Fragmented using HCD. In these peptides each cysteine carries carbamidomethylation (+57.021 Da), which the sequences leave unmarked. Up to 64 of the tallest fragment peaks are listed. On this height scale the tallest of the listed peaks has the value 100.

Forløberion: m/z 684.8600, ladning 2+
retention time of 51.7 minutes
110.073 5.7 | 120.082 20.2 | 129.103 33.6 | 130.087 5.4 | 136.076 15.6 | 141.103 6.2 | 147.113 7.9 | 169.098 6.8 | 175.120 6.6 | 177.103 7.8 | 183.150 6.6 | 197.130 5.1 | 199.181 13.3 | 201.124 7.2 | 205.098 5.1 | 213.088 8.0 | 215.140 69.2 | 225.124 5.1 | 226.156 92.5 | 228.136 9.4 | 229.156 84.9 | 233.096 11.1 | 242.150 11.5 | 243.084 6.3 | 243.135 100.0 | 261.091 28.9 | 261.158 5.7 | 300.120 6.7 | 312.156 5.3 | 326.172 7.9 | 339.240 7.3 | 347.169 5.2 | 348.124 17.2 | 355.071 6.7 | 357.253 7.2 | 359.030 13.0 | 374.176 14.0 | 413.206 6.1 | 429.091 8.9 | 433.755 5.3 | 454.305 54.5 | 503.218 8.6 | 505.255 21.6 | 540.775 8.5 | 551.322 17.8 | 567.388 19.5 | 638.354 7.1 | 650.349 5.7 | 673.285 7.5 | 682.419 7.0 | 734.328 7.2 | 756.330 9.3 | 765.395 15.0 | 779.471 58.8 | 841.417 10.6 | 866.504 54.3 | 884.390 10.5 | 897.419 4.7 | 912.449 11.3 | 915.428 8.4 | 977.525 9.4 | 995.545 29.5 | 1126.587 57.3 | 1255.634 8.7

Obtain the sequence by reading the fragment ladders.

The neutral mass is 1367.705 Da for the 2+ precursor at m/z 684.8600.

y series, C-terminal residue first, counted from water plus a proton (19.018):
y2 229.156: +210.138 = a gap that fits L/I + P (order open)
y3 357.253: +128.097 = K
y4 454.305: +97.052 = P
y5 567.388: +113.083 = L/I
y6 682.419: +115.031 = D
y7 779.471: +97.052 = P
y8 866.504: +87.033 = S
y9 995.545: +129.041 = E
y10 1126.587: +131.042 = M
y11 1255.634: +129.047 = a gap consistent with E
The whole peptide (MH+) lies 113.08 above the last y ion, matching L/I

b ions read from the N-terminal end; the starting point is a proton (1.007):
b2 243.135: +242.128 = a gap that fits E + L/I, or K + N (order open)
b3 374.176: +131.041 = M
b4 503.218: +129.042 = E

From these steps alone: L[129.047 Da]MESPDLPK[210.138 Da]. Mass does not tell L from I, so L stands for either.

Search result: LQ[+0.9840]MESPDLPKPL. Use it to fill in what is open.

- Q[+0.9840]: calculated 129.043, observed 129.047
- PL: calculated 210.137, observed 210.138
Its calculated mass is 1367.701 Da, and the precursor gives 1367.705.

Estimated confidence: 99%
Peak labels: 213.088 (int. PD), 215.140 (a2), 225.124 (b2-H2O), 226.156 (int. PK), 229.156 (y2), 233.096 (int. Q[+0.9840]M-CO), 243.135 (b2), 261.091 (int. Q[+0.9840]M), 300.120 (int. SPD), 326.172 (int. PDL), 339.240 (y3-H2O), 348.124 (int. MES), 357.253 (y3), 374.176 (b3), 413.206 (int. SPDL), 433.755 (y8²⁺), 454.305 (y4), 503.218 (b4), 551.322 (int. PDLPK), 567.388 (y5), 682.419 (y6), 779.471 (y7), 866.504 (y8), 995.545 (y9), 1126.587 (y10), 1255.634 (y11)